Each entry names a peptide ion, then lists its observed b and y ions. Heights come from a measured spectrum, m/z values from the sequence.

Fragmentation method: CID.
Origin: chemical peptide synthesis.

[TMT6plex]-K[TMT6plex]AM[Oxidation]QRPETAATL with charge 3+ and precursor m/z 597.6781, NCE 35
233.1496 12 y2
545.3338 12 b5^2
708.9053 6 b8^2
744.4239 31 b9^2
779.9424 100 b10^2
830.4662 50 b11^2

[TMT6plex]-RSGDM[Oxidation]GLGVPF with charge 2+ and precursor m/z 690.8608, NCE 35
263.1390 46 y2
362.2074 2 y3
386.2713 2 b1
473.3033 2 b2
481.7500 6 b7^2
510.2607 29 b8^2
530.3248 1 b3
559.7949 100 b9^2
589.3344 1 y6
608.3213 30 b10^2
645.3517 39 b4
736.3698 7 y7
792.3871 2 b5
962.4927 4 b7
1019.5142 7 b8
1118.5825 67 b9

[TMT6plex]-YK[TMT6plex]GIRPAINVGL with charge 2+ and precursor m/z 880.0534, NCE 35
393.2336 6 b1
587.3790 2 b6^2
622.8976 19 b7^2
679.4396 23 b8^2
683.4086 19 y7
736.4611 100 b9^2
750.4915 34 b2
785.9953 66 b10^2
807.5129 17 b3
814.5060 87 b11^2
839.5098 17 y8
920.5970 19 b4
952.5938 4 y9
1009.6153 30 y10
1076.6981 30 b5
1244.7880 2 b7
1357.8721 6 b8
1366.8732 17 y11
1471.9149 4 b9

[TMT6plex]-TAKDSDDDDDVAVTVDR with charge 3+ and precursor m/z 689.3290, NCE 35
245.6346 1 y4^2
265.6786 1 b3^2
290.1459 6 y2
323.1921 1 b4^2
330.6874 1 y6^2
331.2179 4 b1
366.7081 3 b5^2
380.2216 3 y7^2
389.2143 10 y3
402.2550 5 b2
424.2216 8 b6^2
437.7351 3 y8^2
481.7350 16 b7^2
490.2620 65 y4
495.2485 3 y9^2
530.3500 22 b3
539.2485 19 b8^2
552.7620 4 y10^2
589.3304 51 y5
596.7620 25 b9^2
610.2755 9 y11^2
645.3769 53 b4
654.2755 48 b10^2
660.3675 100 y6
667.7889 96 y12^2
703.8097 32 b11^2
711.3050 4 y13^2
732.4089 9 b5
739.3282 36 b12^2
759.4359 26 y7
788.8624 23 b13^2
832.8659 6 y15^2
839.3863 10 b14^2
847.4359 8 b6
868.3845 3 y16^2
874.4629 13 y8
888.9205 6 b15^2
946.4340 18 b16^2
962.4628 5 b7
989.4898 10 y9
1077.4897 3 b8
1104.5167 8 y10
1219.5437 6 y11
1307.5437 1 b10
1334.5707 1 y12

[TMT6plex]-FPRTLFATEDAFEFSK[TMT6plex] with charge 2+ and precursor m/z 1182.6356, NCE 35
376.2757 17 y1
377.2386 7 b1
463.3078 7 y2
601.3005 3 y8^2
610.3762 18 y3
630.3925 3 b3
646.8636 3 b9^2
687.3430 3 y10^2
704.3771 7 b10^2
739.4188 7 y4
760.8771 1 y11^2
813.4299 1 b12^2
844.5242 7 b5
867.9431 4 y13^2
877.9512 12 b13^2
886.4872 8 y5
945.9936 6 y14^2
951.4854 11 b14^2
957.5243 72 y6
991.5927 8 b6
995.0014 19 b15^2
1062.6298 11 b7
1072.5513 19 y7
1163.6775 8 b8
1201.5939 3 y8
1292.7201 18 b9
1302.6415 11 y9
1373.6786 6 y10
1407.7469 100 b10
1478.7841 6 b11
1520.7471 6 y11
1625.8525 7 b12
1633.8311 4 y12
1734.8788 6 y13
1754.8951 18 b13
1890.9799 1 y14
1901.9635 11 b14
1988.0327 11 y15
1988.9956 14 b15

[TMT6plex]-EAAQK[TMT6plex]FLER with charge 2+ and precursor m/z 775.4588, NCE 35
304.1616 3 y2
359.2128 29 b1
417.2456 5 y3
430.2499 21 b2
461.2896 2 y5^2
493.8054 6 b5^2
501.2870 13 b3
525.3189 2 y6^2
560.8375 6 y7^2
564.3140 15 y4
567.3396 24 b6^2
596.3560 100 y8^2
623.8817 40 b7^2
629.3456 14 b4
688.4030 76 b8^2
921.5719 17 y5
986.6035 15 b5
1049.6305 16 y6
1120.6676 25 y7
1133.6719 10 b6
1191.7047 40 y8
1246.7560 13 b7
1375.7986 76 b8

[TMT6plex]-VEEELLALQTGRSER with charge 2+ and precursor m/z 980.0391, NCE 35
329.2386 5 b1
391.1936 7 y3
458.2812 47 b2
473.7569 7 y8^2
509.2754 5 y9^2
547.2947 5 y4
565.8174 3 y10^2
587.3238 25 b3
604.3162 10 y5
622.3595 3 y11^2
686.8808 31 y12^2
705.3638 15 y6
716.3664 54 b4
751.4021 85 y13^2
784.9459 10 b12^2
828.4619 14 b13^2
829.4504 31 b5
833.4224 17 y7
892.9832 100 b14^2
942.5345 42 b6
946.5065 24 y8
1013.5717 36 b7
1017.5436 17 y9
1126.6558 15 b8
1130.6277 7 y10
1243.7117 27 y11
1254.7142 8 b9
1355.7620 8 b10
1372.7543 17 y12
1412.7834 5 b11
1501.7969 14 y13
1568.8845 5 b12
1630.8395 7 y14
1655.9166 2 b13
1784.9591 29 b14

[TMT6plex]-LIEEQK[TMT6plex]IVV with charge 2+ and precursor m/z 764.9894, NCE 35
343.2543 10 b1
344.2520 1 y4^2
456.3383 8 b2
585.3809 11 b3
600.3737 53 b6^2
656.9156 100 b7^2
687.4966 6 y4
706.4499 70 b8^2
714.4235 11 b4
815.5552 8 y5
842.4821 5 b5
944.5978 10 y6
1073.6404 12 y7
1186.7245 14 y8

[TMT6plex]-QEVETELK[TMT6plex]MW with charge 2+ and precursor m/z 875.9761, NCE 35
358.2288 7 b1
487.2714 15 b2
586.3398 11 b3
632.8441 1 y8^2
693.3955 9 y3
708.4109 57 b8^2
715.3824 14 b4
773.9312 100 b9^2
806.4796 12 y4
816.4301 6 b5
935.5222 6 y5
945.4727 12 b6
1036.5698 13 y6
1058.5568 9 b7
1165.6124 12 y7
1264.6809 12 y8
1393.7235 9 y9